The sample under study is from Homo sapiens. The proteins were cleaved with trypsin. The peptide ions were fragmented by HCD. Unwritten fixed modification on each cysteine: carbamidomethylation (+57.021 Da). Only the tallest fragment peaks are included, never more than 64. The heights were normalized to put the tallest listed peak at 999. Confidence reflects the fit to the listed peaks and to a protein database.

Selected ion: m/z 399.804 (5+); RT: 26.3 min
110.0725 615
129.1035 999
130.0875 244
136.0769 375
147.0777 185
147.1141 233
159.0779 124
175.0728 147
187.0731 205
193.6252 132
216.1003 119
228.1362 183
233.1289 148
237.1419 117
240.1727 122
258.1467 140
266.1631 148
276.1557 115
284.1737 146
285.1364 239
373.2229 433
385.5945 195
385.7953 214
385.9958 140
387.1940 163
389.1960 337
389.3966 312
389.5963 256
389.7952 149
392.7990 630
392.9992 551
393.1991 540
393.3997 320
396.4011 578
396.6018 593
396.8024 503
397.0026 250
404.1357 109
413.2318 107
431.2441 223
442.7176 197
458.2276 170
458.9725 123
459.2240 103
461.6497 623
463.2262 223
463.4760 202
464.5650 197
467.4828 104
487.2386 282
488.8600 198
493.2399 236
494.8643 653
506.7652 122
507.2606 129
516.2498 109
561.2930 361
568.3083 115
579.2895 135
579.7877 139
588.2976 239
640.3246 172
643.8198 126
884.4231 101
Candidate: KKSSSSSQYKANMHFHK [very high, 99%]
Chemical formula: C86H135N27O26S
Monoisotopic mass: 1993.9792 Da
Explained intensity: 41%
Backbone bonds with an ion: 9 of 16
Species: Homo sapiens
Observed mass: 1993.984 Da
Annotation: y1 147.11, y2 284.17, y3 431.24, y4 568.31, y7 884.42, y7++ 442.72, y8++ 506.77, y9++ 588.30, y12+++ 493.24, b2++ 129.10, y1-NH3 130.09, y2-H2O 266.16, y3-H2O 413.23, y9-NH3++ 579.79, y10-NH3++ 643.82, b2-NH3 240.17, b12-NH3++ 640.32, precursor-NH3^5 396.40, int. SQYK 507.26, H immonium 110.07, Y immonium 136.08, precursor-NH3^5 13C 396.60, precursor-NH3^5 13C2 396.80, precursor-NH3^5 13C3 397.00